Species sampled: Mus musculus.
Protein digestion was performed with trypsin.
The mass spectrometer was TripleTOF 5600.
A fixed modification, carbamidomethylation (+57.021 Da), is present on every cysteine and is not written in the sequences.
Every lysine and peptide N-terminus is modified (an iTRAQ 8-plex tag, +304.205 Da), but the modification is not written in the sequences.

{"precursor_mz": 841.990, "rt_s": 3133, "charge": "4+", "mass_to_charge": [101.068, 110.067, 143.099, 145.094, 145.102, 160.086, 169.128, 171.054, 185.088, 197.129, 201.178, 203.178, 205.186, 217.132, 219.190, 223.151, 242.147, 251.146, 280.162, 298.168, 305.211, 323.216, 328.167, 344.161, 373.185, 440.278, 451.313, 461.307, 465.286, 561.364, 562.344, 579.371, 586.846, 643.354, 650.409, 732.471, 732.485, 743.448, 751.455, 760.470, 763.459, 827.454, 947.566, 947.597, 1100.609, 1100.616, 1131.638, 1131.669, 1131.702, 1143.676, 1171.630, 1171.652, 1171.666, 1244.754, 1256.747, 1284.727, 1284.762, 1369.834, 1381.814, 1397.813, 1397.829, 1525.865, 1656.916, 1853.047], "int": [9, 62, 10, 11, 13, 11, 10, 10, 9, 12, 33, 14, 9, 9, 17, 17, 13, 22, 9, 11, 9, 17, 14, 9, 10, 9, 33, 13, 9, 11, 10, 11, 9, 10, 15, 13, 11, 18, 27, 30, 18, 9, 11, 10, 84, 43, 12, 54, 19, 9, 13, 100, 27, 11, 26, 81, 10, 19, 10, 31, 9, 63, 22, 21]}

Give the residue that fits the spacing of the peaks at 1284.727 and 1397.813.
Taking the difference yields 113.086, in agreement with leucine or isoleucine (L/I), residue mass 113.084.

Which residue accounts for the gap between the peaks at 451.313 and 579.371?
Taking the difference yields 128.058, in agreement with glutamine (Q), residue mass 128.059.

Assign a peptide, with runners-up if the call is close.
1) RWLPAGDALLQMITIHLPSPVTAQK - almost certain

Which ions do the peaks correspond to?
- 197.129: int PV
- 242.147: int LQ
- 251.146: int IH
- 305.211: tag ion
- 373.185: int LQM
- 451.313: y1
- 461.307: b1
- 465.286: y6-H2O++
- 561.364: y2-H2O
- 562.344: y2-NH3
- 579.371: y2
- 650.409: y3
- 732.485: a3
- 743.448: b3-NH3
- 751.455: y4
- 760.470: b3
- 947.597: y6
- 1100.616: b7
- 1131.669: y8
- 1171.652: b8
- 1244.754: y9
- 1284.727: b9
- 1381.814: y10
- 1397.813: b10
- 1525.865: b11
- 1656.916: b12
- 1853.047: b14-H2O

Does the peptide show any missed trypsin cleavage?
The number of missed sites is 1: after R1.

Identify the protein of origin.
Elongation factor 2 (Eef2, P58252), residues 342 to 366.

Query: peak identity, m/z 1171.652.
Identity of m/z 1171.652: b8 - the first 8 residues (RWLPAGDA), charge 1+.

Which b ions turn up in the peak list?
b1, b3, b7, b8, b9, b10, b11 and b12.